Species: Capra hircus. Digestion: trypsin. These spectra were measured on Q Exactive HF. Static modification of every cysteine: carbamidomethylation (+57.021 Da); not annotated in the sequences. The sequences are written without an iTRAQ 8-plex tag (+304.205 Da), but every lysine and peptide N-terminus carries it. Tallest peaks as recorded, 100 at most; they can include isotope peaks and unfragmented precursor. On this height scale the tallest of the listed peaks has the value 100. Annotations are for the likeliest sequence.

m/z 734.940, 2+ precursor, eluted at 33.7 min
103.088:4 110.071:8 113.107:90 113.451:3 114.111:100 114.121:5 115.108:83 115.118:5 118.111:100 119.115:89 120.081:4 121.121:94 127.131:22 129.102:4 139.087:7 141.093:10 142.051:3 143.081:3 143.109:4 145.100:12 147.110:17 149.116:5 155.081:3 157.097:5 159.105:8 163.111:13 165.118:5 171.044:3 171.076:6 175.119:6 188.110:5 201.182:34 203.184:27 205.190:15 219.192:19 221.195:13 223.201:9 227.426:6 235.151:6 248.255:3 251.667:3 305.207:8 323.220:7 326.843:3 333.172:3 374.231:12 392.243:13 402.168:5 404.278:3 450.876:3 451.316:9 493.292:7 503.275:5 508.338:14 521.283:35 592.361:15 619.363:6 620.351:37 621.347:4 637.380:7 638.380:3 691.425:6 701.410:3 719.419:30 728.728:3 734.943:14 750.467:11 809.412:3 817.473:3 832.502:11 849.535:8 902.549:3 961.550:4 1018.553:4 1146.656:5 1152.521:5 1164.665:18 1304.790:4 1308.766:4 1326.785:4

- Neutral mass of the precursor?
  1467.865 Da. Working: subtract the proton mass 1.00728 from the m/z, then multiply by 2.

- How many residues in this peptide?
  It contains 8 residues.

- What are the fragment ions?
  451.316 y1; 508.338 y2; 637.380 y3; 750.467 y4; 849.535 y5; 392.243 b1; 521.283 b2; 620.351 b3; 719.419 b4; 832.502 b5; 961.550 b6; 1018.553 b7; 619.363 y3-H2O; 503.275 b2-H2O; 701.410 b4-H2O; 493.292 a2; 592.361 a3; 691.425 a4; 734.943 prec++; 113.107 tag reporter; 114.111 tag reporter; 114.121 tag reporter; 115.108 tag reporter; 115.118 tag reporter; 118.111 tag reporter; 119.115 tag reporter; 121.121 tag reporter; 638.380 y3 iso1

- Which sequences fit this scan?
  SEVVLEGK
Probability: 0.99
Also possible: nothing close

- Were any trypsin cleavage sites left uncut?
  No missed cleavages.